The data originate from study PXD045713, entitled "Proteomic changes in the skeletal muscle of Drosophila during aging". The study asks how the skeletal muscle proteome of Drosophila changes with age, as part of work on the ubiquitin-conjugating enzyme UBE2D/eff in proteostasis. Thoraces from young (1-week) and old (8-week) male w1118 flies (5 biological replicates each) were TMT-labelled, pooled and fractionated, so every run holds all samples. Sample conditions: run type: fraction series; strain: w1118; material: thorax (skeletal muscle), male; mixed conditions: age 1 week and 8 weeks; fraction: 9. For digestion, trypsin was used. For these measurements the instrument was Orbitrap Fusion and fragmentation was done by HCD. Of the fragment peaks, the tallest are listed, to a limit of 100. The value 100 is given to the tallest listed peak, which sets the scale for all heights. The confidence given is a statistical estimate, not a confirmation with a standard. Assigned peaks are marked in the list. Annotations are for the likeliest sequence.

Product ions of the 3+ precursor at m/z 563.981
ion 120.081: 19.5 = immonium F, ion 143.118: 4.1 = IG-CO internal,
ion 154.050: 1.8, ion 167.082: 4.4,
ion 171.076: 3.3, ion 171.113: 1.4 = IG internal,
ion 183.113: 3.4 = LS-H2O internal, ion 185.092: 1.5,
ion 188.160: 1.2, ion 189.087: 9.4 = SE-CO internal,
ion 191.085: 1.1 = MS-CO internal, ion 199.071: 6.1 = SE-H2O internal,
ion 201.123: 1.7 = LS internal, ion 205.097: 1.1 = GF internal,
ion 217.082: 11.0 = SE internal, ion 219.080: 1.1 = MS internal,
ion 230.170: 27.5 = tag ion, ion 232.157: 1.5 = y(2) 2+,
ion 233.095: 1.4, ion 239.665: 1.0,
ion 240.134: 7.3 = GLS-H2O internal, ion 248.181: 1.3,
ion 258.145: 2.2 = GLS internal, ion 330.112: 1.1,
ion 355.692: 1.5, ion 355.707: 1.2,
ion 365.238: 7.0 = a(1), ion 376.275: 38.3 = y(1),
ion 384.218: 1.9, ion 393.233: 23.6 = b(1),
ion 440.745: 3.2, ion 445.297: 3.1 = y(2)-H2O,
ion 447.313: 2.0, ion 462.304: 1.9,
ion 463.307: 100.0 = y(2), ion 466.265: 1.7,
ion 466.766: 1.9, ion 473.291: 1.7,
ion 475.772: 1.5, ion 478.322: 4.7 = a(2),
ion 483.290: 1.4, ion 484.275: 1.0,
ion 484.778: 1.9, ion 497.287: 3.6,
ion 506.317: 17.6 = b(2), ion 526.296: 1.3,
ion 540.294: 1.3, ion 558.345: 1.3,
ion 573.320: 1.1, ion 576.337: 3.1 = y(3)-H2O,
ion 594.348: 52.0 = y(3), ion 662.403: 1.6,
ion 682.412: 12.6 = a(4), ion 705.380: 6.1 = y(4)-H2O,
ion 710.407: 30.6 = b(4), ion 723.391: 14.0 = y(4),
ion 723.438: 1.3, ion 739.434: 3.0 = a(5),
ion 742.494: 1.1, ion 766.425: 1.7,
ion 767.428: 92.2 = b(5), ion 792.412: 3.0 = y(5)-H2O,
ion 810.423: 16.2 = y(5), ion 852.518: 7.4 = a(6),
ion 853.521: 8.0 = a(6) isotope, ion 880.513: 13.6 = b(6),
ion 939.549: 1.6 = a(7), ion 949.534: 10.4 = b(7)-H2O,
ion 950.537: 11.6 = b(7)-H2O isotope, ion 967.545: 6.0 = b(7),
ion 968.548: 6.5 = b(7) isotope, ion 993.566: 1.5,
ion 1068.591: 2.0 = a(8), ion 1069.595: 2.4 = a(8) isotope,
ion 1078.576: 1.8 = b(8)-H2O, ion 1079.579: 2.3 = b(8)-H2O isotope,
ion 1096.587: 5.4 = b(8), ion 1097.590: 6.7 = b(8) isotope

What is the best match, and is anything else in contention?
(tmt)-YIGFGLSEMSK(tmt), probability 0.99

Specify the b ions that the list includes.
b1, b2, b4, b5, b6, b7 and b8.